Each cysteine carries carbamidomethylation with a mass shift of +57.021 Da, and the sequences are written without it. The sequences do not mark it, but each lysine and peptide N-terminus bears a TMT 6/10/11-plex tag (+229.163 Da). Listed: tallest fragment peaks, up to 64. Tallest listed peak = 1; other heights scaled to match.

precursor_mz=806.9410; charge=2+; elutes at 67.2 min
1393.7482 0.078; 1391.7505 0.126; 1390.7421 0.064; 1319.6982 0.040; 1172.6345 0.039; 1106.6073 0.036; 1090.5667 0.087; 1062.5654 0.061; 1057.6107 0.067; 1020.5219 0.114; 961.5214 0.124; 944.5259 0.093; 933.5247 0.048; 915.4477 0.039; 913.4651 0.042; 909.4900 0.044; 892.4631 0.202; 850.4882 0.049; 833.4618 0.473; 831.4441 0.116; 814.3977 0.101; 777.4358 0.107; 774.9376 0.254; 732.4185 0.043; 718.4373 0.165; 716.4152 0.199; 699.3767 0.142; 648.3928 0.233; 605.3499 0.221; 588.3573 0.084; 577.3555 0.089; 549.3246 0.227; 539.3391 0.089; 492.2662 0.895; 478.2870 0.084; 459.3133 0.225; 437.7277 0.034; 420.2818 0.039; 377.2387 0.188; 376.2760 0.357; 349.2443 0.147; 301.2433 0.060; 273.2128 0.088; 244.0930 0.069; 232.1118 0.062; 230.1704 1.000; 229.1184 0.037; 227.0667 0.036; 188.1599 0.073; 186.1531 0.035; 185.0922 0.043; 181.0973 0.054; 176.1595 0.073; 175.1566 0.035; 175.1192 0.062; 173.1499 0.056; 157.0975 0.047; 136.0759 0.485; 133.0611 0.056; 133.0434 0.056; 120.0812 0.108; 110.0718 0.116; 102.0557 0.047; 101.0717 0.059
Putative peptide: FDILDQEM(ox)K
Assignment confidence: very high, 99%
Competing matches: -
Modifications: oxidation on M8; Formula: C66[13C]8H119N13[15N]2O22S; Intensity explained: 60%; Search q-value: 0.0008; Source protein: Spectrin beta chain, erythrocytic (Sptb, P15508); Protein's organism: Mus musculus; Measured neutral mass: 1611.867 Da
Annotation: [(101.0717, "imm Q"), (102.0557, "imm E"), (120.0812, "imm F"), (230.1704, "cleaved tag"), (349.2443, "a1"), (376.2760, "y1"), (377.2387, "b1"), (459.3133, "y2-CH4SO"), (492.2662, "b2"), (577.3555, "a3"), (588.3573, "y3-CH4SO"), (605.3499, "b3"), (716.4152, "y4-CH4SO"), (718.4373, "b4"), (774.9376, "parent-CH4SO 2+"), (831.4441, "y5-CH4SO"), (833.4618, "b5"), (933.5247, "a6"), (944.5259, "y6-CH4SO"), (961.5214, "b6"), (1057.6107, "y7-CH4SO"), (1062.5654, "a7"), (1090.5667, "b7"), (1172.6345, "y8-CH4SO")]
Likely co-fragmented peptide: FTAVEDQYYCVDCYK/3 at m/z 807.05, with b2 478.2870, y2 539.3391, b3 549.3246, b4 648.3928, b5 777.4358, y4 814.3977, b6 892.4631, y5 913.4651, b7 1020.5219

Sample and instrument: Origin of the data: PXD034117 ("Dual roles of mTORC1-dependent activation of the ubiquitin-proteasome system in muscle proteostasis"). Derived from Mus musculus. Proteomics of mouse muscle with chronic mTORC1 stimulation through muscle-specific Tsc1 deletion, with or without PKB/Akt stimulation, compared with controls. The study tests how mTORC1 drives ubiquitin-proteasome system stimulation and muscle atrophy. Recorded for this sample: material: skeletal muscle. Cleavage enzyme: trypsin. The instrument in this experiment was Q Exactive HF.